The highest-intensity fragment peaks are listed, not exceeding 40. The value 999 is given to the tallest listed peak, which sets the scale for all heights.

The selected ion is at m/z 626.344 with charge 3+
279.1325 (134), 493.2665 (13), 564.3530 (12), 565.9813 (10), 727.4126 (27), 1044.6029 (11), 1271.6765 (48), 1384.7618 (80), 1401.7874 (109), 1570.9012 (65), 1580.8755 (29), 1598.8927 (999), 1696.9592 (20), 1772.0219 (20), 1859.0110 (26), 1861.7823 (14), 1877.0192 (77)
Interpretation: KLLTPGFHYDVLK(hib)PY (40%)
Observed mass: 1876.010 Da
Explained peaks: 279.1325 (y2), 493.2665 (y3), 1271.6765 (b11), 1384.7618 (b12), 1598.8927 (b13), 1580.8755 (b13-H2O), 1570.9012 (a13), 1877.0192 (precursor)

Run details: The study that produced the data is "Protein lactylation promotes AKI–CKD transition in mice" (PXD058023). Sampled organism(s): Mus musculus. Sample details: material: kidney. Digestion was done with trypsin. The measurements were made on timsTOF Pro. Fragment peaks have been charge-reduced to 1+ wherever their charge could be determined.